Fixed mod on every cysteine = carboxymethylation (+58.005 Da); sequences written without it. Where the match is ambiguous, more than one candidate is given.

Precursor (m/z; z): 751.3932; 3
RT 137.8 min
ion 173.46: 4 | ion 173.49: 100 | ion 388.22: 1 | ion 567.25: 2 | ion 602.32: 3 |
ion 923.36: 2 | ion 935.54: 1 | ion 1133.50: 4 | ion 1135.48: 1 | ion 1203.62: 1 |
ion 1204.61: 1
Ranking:
1) LDLPINLVGLAPLCENMPSGK, tentative
Ions assigned:
- 1133.50: y10+
- 567.25: y10++
- 923.36: y8+
- 388.22: y4+

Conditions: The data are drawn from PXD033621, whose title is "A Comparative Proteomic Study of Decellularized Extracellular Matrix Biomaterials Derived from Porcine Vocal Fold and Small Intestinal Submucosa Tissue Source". The analysed material came from Sus scrofa. Conditions of this sample: material: vocal fold; treatment: native (not decellularized). The protease used was trypsin. These spectra were measured on Orbitrap Fusion.